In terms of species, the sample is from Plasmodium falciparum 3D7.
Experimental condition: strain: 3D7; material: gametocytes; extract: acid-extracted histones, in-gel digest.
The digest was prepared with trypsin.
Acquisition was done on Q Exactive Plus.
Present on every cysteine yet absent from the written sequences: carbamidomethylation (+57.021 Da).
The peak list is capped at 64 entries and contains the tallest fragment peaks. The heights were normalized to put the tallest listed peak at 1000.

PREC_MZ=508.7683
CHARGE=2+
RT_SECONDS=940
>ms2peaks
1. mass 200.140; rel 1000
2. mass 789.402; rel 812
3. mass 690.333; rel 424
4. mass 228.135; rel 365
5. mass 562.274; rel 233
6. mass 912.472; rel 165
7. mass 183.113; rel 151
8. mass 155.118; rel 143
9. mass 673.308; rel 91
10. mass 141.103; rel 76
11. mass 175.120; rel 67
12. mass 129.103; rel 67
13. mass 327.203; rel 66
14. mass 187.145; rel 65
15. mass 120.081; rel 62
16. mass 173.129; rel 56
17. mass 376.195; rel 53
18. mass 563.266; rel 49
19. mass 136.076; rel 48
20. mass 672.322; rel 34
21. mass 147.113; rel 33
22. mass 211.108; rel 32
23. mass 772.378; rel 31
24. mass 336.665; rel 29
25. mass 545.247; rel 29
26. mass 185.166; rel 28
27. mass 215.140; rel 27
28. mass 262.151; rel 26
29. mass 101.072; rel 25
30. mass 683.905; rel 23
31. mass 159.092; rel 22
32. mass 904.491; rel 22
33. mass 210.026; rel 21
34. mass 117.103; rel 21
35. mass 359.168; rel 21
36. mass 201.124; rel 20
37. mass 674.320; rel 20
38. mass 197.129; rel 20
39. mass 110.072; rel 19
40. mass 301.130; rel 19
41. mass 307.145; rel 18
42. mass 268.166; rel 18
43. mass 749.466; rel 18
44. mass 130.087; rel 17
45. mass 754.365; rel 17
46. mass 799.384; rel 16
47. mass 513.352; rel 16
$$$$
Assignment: NIVQWNSR (99%)
PTMs: none | Precursor mass error: +2.1 ppm | Matched intensity: 73% | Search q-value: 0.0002 | Species: Plasmodium falciparum | Precursor neutral mass: 1015.522 Da
Peak identities: {"101.072": "immonium Q", "159.092": "immonium W", "175.120": "y1", "200.140": "a2", "211.108": "b2-NH3", "228.135": "b2", "262.151": "y2", "301.130": "internal WN", "327.203": "b3", "336.665": "y5-H2O^2+", "359.168": "y3-NH3", "376.195": "y3", "545.247": "y4-NH3", "562.274": "y4", "672.322": "y5-H2O", "673.308": "y5-NH3", "690.333": "y5", "772.378": "y6-NH3", "789.402": "y6"}